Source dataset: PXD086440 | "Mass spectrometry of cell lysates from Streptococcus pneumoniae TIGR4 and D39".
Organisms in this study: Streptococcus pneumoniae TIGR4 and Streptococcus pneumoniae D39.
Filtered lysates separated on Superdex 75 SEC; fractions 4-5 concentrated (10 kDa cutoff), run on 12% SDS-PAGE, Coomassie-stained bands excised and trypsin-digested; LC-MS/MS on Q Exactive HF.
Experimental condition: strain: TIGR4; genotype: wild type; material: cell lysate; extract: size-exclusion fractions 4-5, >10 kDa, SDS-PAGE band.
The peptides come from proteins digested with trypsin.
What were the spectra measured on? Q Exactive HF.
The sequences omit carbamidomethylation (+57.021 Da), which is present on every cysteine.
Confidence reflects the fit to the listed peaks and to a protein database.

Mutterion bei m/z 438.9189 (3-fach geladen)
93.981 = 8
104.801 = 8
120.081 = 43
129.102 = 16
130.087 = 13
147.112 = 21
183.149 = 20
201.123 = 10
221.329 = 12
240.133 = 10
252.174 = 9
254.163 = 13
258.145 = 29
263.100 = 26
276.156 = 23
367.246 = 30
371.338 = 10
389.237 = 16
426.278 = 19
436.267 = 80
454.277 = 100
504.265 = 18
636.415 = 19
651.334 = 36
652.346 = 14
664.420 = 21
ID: RPLSPLFDIEK, very high
Modified residues: none
Precursor mass error: +0.4 ppm
Share of listed intensity explained: 85%
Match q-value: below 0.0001
Observed mass: 1313.735 Da
Order not shown by the fragments: R1-P2, P5-L6
Peak labels: 120.081 (imm(F)), 129.102 (y1-H2O), 130.087 (y1-NH3), 147.112 (y1), 201.123 (int. LS), 254.163 (b2), 258.145 (y2-H2O), 263.100 (int. FD), 276.156 (y2), 367.246 (b3), 389.237 (y3), 426.278 (a4), 436.267 (b4-H2O), 454.277 (b4), 504.265 (y4), 636.415 (a6), 651.334 (y5), 664.420 (b6)